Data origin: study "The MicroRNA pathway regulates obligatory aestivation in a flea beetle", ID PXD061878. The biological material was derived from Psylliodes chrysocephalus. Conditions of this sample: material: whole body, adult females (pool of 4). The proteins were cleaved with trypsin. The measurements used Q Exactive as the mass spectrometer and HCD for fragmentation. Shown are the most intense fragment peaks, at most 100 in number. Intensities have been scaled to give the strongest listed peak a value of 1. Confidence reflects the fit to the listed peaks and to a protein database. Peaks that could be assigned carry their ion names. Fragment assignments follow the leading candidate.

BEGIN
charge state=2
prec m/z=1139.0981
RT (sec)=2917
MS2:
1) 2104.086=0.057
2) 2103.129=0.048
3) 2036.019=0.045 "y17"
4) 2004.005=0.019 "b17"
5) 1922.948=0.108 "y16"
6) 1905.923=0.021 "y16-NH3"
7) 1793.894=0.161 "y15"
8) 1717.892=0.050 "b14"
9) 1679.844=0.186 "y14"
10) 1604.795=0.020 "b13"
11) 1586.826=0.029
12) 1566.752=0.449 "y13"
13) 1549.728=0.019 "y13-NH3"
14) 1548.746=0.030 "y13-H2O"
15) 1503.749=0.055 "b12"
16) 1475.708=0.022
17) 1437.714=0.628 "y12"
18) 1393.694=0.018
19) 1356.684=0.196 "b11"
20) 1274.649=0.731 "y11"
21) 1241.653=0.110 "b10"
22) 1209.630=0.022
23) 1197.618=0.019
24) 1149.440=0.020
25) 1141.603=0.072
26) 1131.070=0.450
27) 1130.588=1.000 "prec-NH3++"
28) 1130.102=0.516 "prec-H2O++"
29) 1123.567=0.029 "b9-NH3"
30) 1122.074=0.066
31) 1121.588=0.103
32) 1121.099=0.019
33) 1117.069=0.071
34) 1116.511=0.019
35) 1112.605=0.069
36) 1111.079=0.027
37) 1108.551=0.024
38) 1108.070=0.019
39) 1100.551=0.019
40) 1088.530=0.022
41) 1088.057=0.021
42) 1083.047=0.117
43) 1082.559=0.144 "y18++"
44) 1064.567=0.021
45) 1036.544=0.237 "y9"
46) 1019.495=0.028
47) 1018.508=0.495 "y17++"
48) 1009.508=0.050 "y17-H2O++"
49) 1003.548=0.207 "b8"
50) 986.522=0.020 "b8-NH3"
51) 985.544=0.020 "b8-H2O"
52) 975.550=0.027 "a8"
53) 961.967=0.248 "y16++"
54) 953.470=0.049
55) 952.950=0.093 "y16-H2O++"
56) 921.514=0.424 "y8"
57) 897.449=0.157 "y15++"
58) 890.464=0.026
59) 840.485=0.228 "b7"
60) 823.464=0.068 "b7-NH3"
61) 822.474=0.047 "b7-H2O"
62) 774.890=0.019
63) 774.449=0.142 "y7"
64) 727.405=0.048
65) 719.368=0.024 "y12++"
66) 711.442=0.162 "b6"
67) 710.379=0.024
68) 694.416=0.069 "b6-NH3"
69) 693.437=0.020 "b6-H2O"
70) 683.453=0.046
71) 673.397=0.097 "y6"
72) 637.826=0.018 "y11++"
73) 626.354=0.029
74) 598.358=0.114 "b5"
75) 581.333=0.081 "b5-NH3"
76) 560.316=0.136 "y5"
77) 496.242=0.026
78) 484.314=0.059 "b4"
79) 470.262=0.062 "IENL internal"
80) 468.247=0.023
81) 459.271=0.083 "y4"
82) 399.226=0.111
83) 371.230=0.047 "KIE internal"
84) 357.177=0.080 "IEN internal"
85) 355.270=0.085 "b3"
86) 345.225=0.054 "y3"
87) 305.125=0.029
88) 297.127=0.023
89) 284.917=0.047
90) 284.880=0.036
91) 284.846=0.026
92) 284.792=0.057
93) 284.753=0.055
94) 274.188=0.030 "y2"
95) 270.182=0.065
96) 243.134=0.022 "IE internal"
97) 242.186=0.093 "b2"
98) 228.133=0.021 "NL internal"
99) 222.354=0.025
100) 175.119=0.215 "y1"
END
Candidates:
- IKIENLEYHTDFTLTNAVR [99%]
Monoisotopic mass: 2276.1801 Da | Error: +0.7 ppm | Explained intensity: 80% | Backbone bonds with an ion: 17 of 18 | Protein's organism: Psylliodes chrysocephalus | Measured neutral mass: 2276.182 Da